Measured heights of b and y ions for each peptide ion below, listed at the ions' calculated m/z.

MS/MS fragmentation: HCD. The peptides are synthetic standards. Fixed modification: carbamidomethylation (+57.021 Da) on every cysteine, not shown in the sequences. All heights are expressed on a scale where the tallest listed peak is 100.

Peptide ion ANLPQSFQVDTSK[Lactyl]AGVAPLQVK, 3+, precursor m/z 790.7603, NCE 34
147.113 | 11 <y1>
186.087 | 69 <b2>
244.166 | 7 <y4^2>
246.181 | 6 <y2>
292.692 | 4 <y5^2>
299.171 | 17 <b3>
374.240 | 13 <y3>
396.224 | 4 <b4>
487.324 | 4 <y4>
524.283 | 6 <b5>
541.832 | 1 <y10^2>
584.377 | 100 <y5>
611.315 | 6 <b6>
655.414 | 62 <y6>
754.482 | 17 <y7>
758.383 | 12 <b7>
811.504 | 97 <y8>
858.434 | 1 <b16^2>
882.541 | 66 <y9>
886.442 | 11 <b8>
985.510 | 14 <b9>
1036.555 | 1 <y19^2>
1082.657 | 10 <y10>
1100.537 | 3 <b10>
1169.689 | 8 <y11>
1201.585 | 7 <b11>
1288.617 | 7 <b12>
1385.763 | 5 <y13>
1484.832 | 2 <y14>
1488.733 | 1 <b13>

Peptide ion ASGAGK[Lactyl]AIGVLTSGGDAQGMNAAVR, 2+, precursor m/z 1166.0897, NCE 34
175.119 | 21 <y1>
216.098 | 3 <b3>
274.187 | 6 <y2>
287.135 | 10 <b4>
344.156 | 7 <b5>
345.224 | 11 <y3>
416.262 | 9 <y4>
530.305 | 8 <y5>
544.273 | 23 <b6>
615.310 | 22 <b7>
661.345 | 6 <y6>
718.366 | 21 <y7>
728.394 | 10 <b8>
785.415 | 3 <b9>
846.425 | 8 <y8>
884.484 | 9 <b10>
917.462 | 64 <y9>
1032.489 | 5 <y10>
1089.511 | 17 <y11>
1146.532 | 31 <y12>
1233.564 | 42 <y13>
1334.612 | 58 <y14>
1447.696 | 78 <y15>
1546.764 | 17 <y16>
1603.786 | 100 <y17>
1716.870 | 32 <y18>
1787.907 | 23 <y19>

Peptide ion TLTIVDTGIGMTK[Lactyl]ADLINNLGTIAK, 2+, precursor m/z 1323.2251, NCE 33
147.113 | 10 <y1>
215.139 | 100 <b2>
218.150 | 28 <y2>
316.187 | 99 <b3>
331.234 | 16 <y3>
429.271 | 36 <b4>
432.282 | 16 <y4>
489.303 | 60 <y5>
528.339 | 15 <b5>
602.387 | 30 <y6>
643.366 | 10 <b6>
702.376 | 5 <b13^2>
716.430 | 37 <y7>
744.414 | 7 <b7>
801.435 | 18 <b8>
830.473 | 93 <y8>
866.469 | 1 <y16^2>
914.519 | 6 <b9>
943.557 | 39 <y9>
971.541 | 6 <b10>
1056.641 | 42 <y10>
1059.559 | 1 <y20^2>
1102.581 | 2 <b11>
1171.668 | 44 <y11>
1203.629 | 1 <b12>
1242.705 | 54 <y12>
1442.821 | 28 <y13>
1543.869 | 35 <y14>
1674.909 | 13 <y15>
1731.931 | 63 <y16>
1845.015 | 8 <y17>
1902.036 | 15 <y18>

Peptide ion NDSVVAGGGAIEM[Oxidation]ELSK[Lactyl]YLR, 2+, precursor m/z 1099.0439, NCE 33
175.119 | 31 <y1>
230.077 | 100 <b2>
288.203 | 17 <y2>
317.109 | 67 <b3>
416.178 | 50 <b4>
451.266 | 30 <y3>
515.246 | 16 <b5>
651.382 | 20 <y4>
700.326 | 3 <b8>
738.414 | 40 <y5>
757.348 | 3 <b9>
828.385 | 4 <b10>
851.499 | 29 <y6>
980.541 | 18 <y7>
1127.577 | 22 <y8>
1256.619 | 35 <y9>
1369.703 | 21 <y10>
1440.740 | 10 <y11>
1497.762 | 13 <y12>
1554.783 | 18 <y13>
1611.805 | 46 <y14>
1682.842 | 47 <y15>
1781.910 | 15 <y16>

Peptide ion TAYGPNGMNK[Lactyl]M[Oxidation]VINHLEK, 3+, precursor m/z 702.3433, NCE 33
147.113 | 42 <y1>
173.092 | 100 <b2>
276.155 | 26 <y2>
320.674 | 2 <y5^2>
336.155 | 13 <b3>
377.216 | 3 <y6^2>
389.239 | 30 <y3>
393.177 | 7 <b4>
500.268 | 6 <y8^2>
526.298 | 37 <y4>
553.750 | 3 <b10^2>
600.326 | 7 <y9^2>
640.341 | 75 <y5>
657.348 | 11 <y10^2>
722.868 | 5 <y11^2>
751.379 | 21 <y12^2>
753.425 | 73 <y6>
808.400 | 18 <y13^2>
852.494 | 56 <y7>
856.927 | 41 <y14^2>
885.437 | 58 <y15^2>
966.969 | 15 <y16^2>
999.529 | 33 <y8>
1199.645 | 15 <y9>
1313.688 | 26 <y10>
1444.729 | 4 <y11>
1501.750 | 9 <y12>
1615.793 | 5 <y13>

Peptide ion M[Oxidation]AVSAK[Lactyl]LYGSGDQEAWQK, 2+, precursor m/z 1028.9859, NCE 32
147.113 | 34 <y1>
219.080 | 62 <b2>
275.171 | 13 <y2>
318.148 | 100 <b3>
405.180 | 13 <b4>
461.251 | 15 <y3>
476.217 | 25 <b5>
532.288 | 34 <y4>
553.249 | 3 <y10^2>
676.333 | 39 <b6>
789.389 | 21 <y6>
904.416 | 6 <y7>
952.481 | 8 <b8>
955.933 | 4 <b17^2>
961.437 | 24 <y8>
1009.502 | 14 <b9>
1048.469 | 7 <y9>
1096.534 | 1 <b10>
1105.491 | 50 <y10>
1153.556 | 2 <b11>
1268.554 | 84 <y11>
1381.638 | 22 <y12>
1581.754 | 20 <y13>
1596.721 | 1 <b15>
1652.792 | 2 <y14>
1739.823 | 36 <y15>

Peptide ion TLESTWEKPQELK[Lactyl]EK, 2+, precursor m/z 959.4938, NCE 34
147.113 | 16 <y1>
215.139 | 46 <b2>
276.155 | 16 <y2>
344.182 | 21 <b3>
476.271 | 21 <y3>
488.243 | 10 <b8^2>
589.356 | 15 <y4>
718.398 | 14 <y5>
943.509 | 100 <y7>
1071.604 | 26 <y8>
1200.647 | 28 <y9>
1386.726 | 17 <y10>
1487.774 | 10 <y11>

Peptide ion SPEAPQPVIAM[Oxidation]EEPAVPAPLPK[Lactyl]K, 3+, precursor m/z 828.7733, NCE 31
147.113 | 10 <y1>
185.092 | 17 <b2>
314.135 | 16 <b3>
385.172 | 16 <b4>
444.282 | 94 <y3>
482.225 | 3 <b5>
610.283 | 18 <b6>
654.419 | 20 <y5>
806.404 | 18 <b8>
822.508 | 100 <y7>
919.488 | 23 <b9>
921.577 | 2 <y8>
990.525 | 15 <b10>
992.614 | 3 <y9>
1089.667 | 44 <y10>
1137.561 | 13 <b11>
1395.646 | 8 <b13>
1565.824 | 4 <y14>